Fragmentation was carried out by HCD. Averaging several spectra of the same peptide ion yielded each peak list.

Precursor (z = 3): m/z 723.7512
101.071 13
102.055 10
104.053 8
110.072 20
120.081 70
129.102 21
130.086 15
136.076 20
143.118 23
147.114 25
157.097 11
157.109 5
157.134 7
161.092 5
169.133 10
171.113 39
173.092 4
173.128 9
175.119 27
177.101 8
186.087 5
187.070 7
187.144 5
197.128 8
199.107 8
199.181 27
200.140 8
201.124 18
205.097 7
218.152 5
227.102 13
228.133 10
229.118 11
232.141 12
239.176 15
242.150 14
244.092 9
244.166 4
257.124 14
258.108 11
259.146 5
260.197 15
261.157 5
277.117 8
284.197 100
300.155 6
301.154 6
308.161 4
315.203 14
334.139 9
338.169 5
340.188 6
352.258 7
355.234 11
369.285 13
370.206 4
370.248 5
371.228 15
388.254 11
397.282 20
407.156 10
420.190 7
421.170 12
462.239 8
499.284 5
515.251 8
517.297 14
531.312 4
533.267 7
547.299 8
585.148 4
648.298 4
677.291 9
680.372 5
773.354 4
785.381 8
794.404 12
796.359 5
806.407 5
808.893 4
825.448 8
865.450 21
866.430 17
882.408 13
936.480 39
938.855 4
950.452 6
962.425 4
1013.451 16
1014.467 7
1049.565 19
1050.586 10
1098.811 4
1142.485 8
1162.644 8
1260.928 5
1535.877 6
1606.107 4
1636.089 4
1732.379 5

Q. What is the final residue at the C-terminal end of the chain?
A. That is lysine (K).

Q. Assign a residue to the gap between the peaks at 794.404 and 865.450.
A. The spacing of 71.046 matches alanine (A), whose residue mass is 71.037.

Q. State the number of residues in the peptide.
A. Number of residues: 19.

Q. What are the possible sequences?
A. QRPVDKGLILIAANYEQLK (almost certain, 99%)

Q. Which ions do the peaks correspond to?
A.
- 147.114: y1
- 260.197: y2
- 388.254: y3
- 517.297: y4
- 794.404: y6
- 865.450: y7
- 936.480: y8
- 1049.565: y9
- 1162.644: y10
- 129.102: y1-H2O
- 130.086: y1-NH3
- 370.248: y3-H2O
- 371.228: y3-NH3
- 499.284: y4-H2O
- 232.141: b4-H2O^2
- 101.071: a1
- 257.124: AAN internal
- 284.197: GLI internal
- 301.154: DKG internal
- 370.206: IAAN internal
- 397.282: GLIL internal
- 407.156: NYE internal
- 420.190: AANY internal
- 421.170: YEQ internal
- 102.055: imm(E)
- 136.076: imm(Y)